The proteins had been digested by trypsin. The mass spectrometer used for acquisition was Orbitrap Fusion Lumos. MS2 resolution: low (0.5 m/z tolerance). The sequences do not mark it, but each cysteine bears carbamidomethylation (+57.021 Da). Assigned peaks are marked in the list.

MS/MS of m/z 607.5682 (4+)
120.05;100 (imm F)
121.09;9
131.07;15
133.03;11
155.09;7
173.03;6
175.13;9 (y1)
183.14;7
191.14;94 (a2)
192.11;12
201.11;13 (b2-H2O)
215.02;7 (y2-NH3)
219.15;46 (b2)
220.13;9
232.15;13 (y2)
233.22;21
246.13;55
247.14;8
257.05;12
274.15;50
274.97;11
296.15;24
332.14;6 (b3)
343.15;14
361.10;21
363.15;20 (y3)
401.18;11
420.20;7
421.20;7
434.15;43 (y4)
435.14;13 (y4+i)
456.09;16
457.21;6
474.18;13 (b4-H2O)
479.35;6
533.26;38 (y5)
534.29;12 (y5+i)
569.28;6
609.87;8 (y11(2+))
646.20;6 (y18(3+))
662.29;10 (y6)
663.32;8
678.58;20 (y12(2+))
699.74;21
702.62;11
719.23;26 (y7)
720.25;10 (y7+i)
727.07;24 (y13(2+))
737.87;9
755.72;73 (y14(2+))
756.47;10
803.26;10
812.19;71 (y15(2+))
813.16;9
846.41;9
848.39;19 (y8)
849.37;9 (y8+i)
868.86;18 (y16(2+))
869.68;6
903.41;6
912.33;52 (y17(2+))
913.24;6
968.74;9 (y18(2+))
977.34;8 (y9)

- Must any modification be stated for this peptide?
  No, there is none to report.

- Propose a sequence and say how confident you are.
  {"AFLCLSLIGPHKLEEGEVAMGR": "secure, 99%"}

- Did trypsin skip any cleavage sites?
  1 left uncut: after K12.

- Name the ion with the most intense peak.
  It is imm F at m/z 120.05: the immonium ion of phenylalanine.